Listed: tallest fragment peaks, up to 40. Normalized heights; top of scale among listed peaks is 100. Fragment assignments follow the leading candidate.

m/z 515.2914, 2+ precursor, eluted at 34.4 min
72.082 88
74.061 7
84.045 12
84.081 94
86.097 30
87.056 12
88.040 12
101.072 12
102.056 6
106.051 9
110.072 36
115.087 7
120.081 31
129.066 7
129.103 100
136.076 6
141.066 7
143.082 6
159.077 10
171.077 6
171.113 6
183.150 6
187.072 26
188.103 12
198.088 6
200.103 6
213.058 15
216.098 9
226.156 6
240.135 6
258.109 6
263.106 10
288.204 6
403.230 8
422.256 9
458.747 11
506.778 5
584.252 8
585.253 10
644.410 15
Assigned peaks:
288.204 → y2 +RL
403.230 → y3 +D
644.410 → y5 +KI
422.256 → y7++ +AQ
187.072 → b2 +GE
258.109 → b3 +A
159.077 → a2
506.778 → precursor-NH3++
84.045 → immonium E-H2O
84.081 → immonium K-NH3
86.097 → immonium L/I
88.040 → immonium D
101.072 → immonium Q
102.056 → immonium E
Match: GEAQKIDRL, moderate, 80%; else GEAQKVERL, very low, 20%
More than one peptide fits the precursor and some of the fragments.
Precursor neutral mass: 1028.568 Da

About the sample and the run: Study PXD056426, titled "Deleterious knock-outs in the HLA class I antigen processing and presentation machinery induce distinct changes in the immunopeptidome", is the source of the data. The material is from Homo sapiens. Conditions of this sample: strain: HAP1; material: cultured cells; extract: HLA class I immunopeptides (W6/32 immunoprecipitation). No protease step here; the peptides were measured undigested. Instrument: Q Exactive HF, HCD.